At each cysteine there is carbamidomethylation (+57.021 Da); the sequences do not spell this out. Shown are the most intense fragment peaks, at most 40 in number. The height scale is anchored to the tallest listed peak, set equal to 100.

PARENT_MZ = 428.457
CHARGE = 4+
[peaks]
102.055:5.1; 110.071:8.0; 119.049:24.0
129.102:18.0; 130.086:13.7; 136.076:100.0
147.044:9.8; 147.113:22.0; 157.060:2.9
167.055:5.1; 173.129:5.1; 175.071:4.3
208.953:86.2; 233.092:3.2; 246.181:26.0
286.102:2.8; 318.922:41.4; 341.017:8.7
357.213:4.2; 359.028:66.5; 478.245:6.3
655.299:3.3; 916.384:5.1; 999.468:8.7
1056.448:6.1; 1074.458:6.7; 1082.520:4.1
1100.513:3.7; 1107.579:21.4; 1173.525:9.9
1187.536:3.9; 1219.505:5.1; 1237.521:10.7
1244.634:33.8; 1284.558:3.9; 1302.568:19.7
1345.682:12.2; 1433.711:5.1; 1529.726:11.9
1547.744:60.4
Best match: YDSTHGRFDGTVEVK
Estimated probability: 0.99
Elemental formula: C74H111N21O26; Monoisotopic mass: 1709.8009 Da; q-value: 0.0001; Order not fixed by the main ion series: G6-T11, V12-E13
What each peak is: 147.113 (y1), 246.181 (y2), 1107.579 (y10), 1244.634 (y11), 1345.682 (y12), 478.245 (y13^3+), 1547.744 (y14), 1237.521 (b11), 129.102 (y1-18), 130.086 (y1-17), 357.213 (y3-18), 1529.726 (y14-18), 1219.505 (b11-18), 102.055 (imm(E)), 110.071 (imm(H)), 136.076 (imm(Y))

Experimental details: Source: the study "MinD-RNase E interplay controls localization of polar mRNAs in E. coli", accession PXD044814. Organism: Escherichia coli. Conditions of this sample: strain: chi1488 (minicell-producing); material: minicells (cell poles); extract: anti-GFP pull-down of MS2-GFP-bound RNA, on-bead tryptic digest. The protease used was trypsin. Analysis was carried out on Q Exactive Plus. Multiply charged fragments may be listed at their singly charged m/z, since the data were charge-deconvoluted.